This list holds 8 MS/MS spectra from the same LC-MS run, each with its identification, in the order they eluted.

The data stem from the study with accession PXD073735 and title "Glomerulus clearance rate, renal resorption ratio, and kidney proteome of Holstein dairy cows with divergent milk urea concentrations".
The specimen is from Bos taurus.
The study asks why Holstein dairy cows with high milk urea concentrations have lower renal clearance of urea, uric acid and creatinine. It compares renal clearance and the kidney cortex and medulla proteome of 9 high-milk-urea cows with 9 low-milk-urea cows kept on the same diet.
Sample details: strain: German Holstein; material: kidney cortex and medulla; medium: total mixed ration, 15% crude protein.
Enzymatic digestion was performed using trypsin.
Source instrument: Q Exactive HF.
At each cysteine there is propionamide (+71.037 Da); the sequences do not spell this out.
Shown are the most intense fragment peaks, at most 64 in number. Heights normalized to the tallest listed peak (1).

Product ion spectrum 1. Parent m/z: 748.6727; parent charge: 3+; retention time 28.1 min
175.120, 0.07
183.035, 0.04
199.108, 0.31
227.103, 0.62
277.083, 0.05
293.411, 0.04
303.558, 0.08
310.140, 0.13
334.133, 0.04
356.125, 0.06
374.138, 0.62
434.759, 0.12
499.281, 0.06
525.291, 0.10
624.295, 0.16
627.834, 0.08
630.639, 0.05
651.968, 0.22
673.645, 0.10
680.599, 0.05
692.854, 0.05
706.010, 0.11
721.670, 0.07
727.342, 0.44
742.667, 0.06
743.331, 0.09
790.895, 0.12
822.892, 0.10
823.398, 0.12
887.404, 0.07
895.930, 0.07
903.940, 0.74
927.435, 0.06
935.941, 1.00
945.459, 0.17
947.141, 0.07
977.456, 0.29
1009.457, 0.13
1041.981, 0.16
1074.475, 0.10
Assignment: PEM[Oxidation]PENM[Oxidation]EQEEVNIPNRR (prob. 90%)
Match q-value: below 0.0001
Protein match: Methionine adenosyltransferase 2 subunit beta (MAT2B, A0AAA9T2W6)
Fragment matches: [(175.120, "y(1)"), (199.108, "a(2)"), (227.103, "b(2)"), (277.083, "int(EM[Oxidation])"), (310.140, "b(3)-CH4SO"), (356.125, "b(3)-H2O"), (374.138, "b(3)"), (434.759, "y(7)(2+)"), (499.281, "y(8)(2+)"), (525.291, "y(4)-NH3"), (624.295, "y(15)(3+)"), (627.834, "y(10)(2+)"), (727.342, "precursor-CH4SO(3+)"), (742.667, "precursor-H2O(3+)"), (790.895, "y(13)-CH4SO(2+)"), (822.892, "y(13)(2+)"), (823.398, "y(13)(2+) M+1"), (903.940, "y(15)-CH4SO(2+)"), (927.435, "y(15)-NH3(2+)"), (935.941, "y(15)(2+)"), (977.456, "y(16)-CH4SO(2+)"), (1009.457, "y(16)(2+)")]

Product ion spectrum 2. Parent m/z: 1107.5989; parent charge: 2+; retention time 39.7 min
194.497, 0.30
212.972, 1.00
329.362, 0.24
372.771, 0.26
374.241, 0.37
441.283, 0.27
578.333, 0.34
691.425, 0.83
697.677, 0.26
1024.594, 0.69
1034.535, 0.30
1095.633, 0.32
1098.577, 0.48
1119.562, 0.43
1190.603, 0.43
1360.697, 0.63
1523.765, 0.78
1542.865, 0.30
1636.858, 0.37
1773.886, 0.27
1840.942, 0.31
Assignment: KAGIAHLYGIAGTTNVTGDQVK (prob. 90%)
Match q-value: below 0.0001
Fragment matches: [(374.241, "y(3)"), (441.283, "b(5)"), (578.333, "b(6)"), (691.425, "b(7)"), (1024.594, "b(10)"), (1034.535, "b(21)(2+)"), (1095.633, "b(11)"), (1098.577, "precursor-H2O(2+)"), (1119.562, "y(11)"), (1190.603, "y(12)"), (1360.697, "y(14)"), (1523.765, "y(15)"), (1636.858, "y(16)"), (1773.886, "y(17)"), (1840.942, "b(19)")]

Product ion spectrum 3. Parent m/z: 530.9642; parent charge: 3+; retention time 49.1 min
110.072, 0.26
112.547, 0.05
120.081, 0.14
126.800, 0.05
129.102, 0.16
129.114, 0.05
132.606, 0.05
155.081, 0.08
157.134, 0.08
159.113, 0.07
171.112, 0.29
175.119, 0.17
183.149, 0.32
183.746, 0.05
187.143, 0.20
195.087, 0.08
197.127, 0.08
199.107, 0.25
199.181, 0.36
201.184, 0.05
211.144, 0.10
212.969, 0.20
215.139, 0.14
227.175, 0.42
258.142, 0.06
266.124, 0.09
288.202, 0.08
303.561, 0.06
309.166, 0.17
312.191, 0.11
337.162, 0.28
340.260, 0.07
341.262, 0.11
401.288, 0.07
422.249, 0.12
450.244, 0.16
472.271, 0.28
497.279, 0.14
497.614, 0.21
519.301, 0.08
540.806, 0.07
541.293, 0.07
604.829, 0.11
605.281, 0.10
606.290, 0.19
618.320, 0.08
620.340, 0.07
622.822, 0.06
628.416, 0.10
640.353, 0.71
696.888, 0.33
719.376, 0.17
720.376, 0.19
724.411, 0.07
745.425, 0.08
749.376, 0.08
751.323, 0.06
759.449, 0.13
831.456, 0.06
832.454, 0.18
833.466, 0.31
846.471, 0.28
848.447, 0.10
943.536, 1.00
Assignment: TPIAAGHPSMNLLLR (prob. 99%)
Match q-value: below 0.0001
Protein match: Isocitrate dehydrogenase [NAD] subunit alpha, mitochondrial (IDH3A, P41563)
Fragment matches: [(110.072, "H immonium"), (129.114, "R immonium"), (171.112, "a(2)"), (175.119, "y(1)"), (183.149, "int(PI-CO)"), (195.087, "int(GH)"), (199.107, "b(2)"), (199.181, "int(LL-CO)"), (211.144, "int(PI)"), (227.175, "int(LL)"), (266.124, "int(AGH)"), (288.202, "y(2)"), (312.191, "b(3)"), (337.162, "int(AAGH)"), (340.260, "int(LLL)"), (401.288, "y(3)"), (472.271, "y(8)(2+)"), (497.279, "y(14)(3+)"), (497.614, "y(14)(3+) M+1"), (540.806, "y(9)(2+)"), (604.829, "y(11)(2+)"), (628.416, "y(5)"), (640.353, "y(12)(2+)"), (696.888, "y(13)(2+)"), (745.425, "y(14)(2+)"), (759.449, "y(6)"), (846.471, "y(7)"), (943.536, "y(8)")]

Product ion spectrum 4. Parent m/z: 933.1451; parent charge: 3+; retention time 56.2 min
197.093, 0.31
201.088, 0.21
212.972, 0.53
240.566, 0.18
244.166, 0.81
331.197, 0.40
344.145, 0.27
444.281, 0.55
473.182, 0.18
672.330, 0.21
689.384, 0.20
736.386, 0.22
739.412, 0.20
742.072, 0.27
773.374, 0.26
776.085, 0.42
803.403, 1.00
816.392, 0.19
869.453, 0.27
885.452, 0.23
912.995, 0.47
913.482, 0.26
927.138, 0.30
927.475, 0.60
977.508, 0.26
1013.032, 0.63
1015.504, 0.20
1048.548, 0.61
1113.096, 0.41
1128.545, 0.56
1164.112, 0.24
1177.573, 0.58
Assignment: [Acetyl]-TAEETKAAESGAQSAPLRLEGVDISPK (prob. 90%)
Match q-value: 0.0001
Protein match: Peptidyl-prolyl cis-trans isomerase FKBP4 (FKBP4, Q9TRY0)
Fragment matches: [(197.093, "b(2)-H2O"), (201.088, "int(AE)"), (244.166, "y(2)"), (331.197, "y(3)"), (344.145, "b(3)"), (444.281, "y(4)"), (473.182, "b(4)"), (689.384, "y(13)-NH3(2+)"), (773.374, "b(7)"), (912.995, "y(18)(2+)"), (927.138, "precursor-H2O(3+)"), (927.475, "precursor-NH3(3+)"), (1013.032, "y(20)(2+)"), (1048.548, "y(21)(2+)"), (1177.573, "b(23)(2+)")]

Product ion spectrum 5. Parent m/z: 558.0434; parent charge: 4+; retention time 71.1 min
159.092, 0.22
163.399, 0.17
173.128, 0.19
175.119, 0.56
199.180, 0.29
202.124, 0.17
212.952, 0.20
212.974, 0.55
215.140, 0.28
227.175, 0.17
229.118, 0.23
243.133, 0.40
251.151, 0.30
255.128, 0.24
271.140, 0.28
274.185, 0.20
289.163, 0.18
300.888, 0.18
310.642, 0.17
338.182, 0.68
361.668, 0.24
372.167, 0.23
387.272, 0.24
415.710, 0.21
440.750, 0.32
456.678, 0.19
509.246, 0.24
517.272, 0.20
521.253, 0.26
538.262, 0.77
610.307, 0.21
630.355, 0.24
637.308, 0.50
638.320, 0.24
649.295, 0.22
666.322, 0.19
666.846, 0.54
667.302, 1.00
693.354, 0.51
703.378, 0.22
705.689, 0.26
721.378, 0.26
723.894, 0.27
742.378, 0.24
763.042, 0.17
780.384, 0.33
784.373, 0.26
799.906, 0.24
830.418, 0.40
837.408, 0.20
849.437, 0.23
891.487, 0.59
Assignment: HLSGNQFILELFHGPTGSFK (prob. 90%)
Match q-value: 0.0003
Protein match: Threonine synthase like 1 (THNSL1, A0AAA9T2U9)
Fragment matches: [(251.151, "b(2)"), (255.128, "b(5)(2+)"), (310.642, "b(6)-NH3(2+)"), (338.182, "b(3)"), (415.710, "y(8)(2+)"), (509.246, "b(5)"), (610.307, "y(11)(2+)"), (637.308, "b(6)"), (666.846, "y(12)(2+)"), (693.354, "y(7)"), (784.373, "b(7)"), (830.418, "y(8)")]
Looks chimeric with: EHLLLDLGLEAEYR [z=3] - y(1) 175.119, y(4) 538.262, y(5) 667.302, y(6) 780.384, y(7) 837.408, b(8) 891.487

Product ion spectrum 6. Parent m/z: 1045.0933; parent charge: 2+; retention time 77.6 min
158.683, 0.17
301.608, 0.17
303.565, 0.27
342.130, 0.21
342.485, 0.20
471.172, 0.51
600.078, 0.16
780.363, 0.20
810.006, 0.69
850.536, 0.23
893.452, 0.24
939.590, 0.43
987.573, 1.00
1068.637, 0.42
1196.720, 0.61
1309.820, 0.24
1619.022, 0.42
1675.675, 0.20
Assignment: DPEEPVLLKEPVVLALAEK (prob. 90%)
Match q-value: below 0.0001
Protein match: Aldo-keto reductase family 1 member A1 (AKR1A1, Q3ZCJ2)
Fragment matches: [(342.130, "b(3)"), (471.172, "b(4)"), (780.363, "b(7)"), (810.006, "y(15)(2+)"), (893.452, "b(8)"), (939.590, "y(9)"), (987.573, "y(18)(2+)"), (1068.637, "y(10)"), (1196.720, "y(11)"), (1309.820, "y(12)"), (1619.022, "y(15)")]

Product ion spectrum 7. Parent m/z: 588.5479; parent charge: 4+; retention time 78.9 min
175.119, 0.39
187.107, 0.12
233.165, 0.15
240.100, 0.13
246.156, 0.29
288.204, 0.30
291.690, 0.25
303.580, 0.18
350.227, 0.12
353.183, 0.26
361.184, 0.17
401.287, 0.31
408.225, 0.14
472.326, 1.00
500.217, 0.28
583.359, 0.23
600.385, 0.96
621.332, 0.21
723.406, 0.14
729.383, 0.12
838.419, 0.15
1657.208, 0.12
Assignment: EQLM[Oxidation]ASDDFGRDLASVQALLR (prob. 90%)
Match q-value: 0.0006
Protein match: Spectrin alpha chain, non-erythrocytic 1 (SPTAN1, A0A3Q1N827)
Fragment matches: [(175.119, "y(1)"), (187.107, "int(SV)"), (240.100, "b(2)-H2O"), (288.204, "y(2)"), (350.227, "y(6)(2+)"), (353.183, "b(3)-H2O"), (401.287, "y(3)"), (472.326, "y(4)"), (500.217, "b(4)-H2O"), (583.359, "y(5)-NH3"), (600.385, "y(5)"), (723.406, "y(13)(2+)")]

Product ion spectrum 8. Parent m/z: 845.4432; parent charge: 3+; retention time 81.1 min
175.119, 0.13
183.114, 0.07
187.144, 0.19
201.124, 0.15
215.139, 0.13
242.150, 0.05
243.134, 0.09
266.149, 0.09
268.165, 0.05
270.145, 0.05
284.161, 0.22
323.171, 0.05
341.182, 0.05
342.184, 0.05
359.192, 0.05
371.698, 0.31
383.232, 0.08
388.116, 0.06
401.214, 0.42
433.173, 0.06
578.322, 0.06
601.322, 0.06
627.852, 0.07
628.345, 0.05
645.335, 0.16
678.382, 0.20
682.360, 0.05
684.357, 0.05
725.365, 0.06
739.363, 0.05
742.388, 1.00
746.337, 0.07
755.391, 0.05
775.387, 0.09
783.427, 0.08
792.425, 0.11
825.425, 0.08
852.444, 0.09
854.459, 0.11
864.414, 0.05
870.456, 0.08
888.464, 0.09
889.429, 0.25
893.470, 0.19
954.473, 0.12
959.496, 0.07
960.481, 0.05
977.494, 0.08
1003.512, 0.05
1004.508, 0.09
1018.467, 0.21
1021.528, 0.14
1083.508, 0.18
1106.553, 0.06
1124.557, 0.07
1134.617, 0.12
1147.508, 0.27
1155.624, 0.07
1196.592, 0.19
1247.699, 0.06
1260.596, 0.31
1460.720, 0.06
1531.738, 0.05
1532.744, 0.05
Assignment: TLETYQQLFYLLQTNPSYLAK (prob. 99%)
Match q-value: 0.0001
Protein match: IQ motif containing GTPase activating protein 2 (IQGAP2, A0AAA9TLU6)
Fragment matches: [(187.144, "a(2)"), (201.124, "y(2)-NH3"), (215.139, "b(2)"), (678.382, "y(6)"), (792.425, "y(7)"), (864.414, "b(7)"), (893.470, "y(8)"), (977.494, "b(8)"), (1003.512, "y(9)-H2O"), (1004.508, "y(9)-NH3"), (1021.528, "y(9)"), (1106.553, "b(9)-H2O"), (1124.557, "b(9)"), (1134.617, "y(10)"), (1247.699, "y(11)")]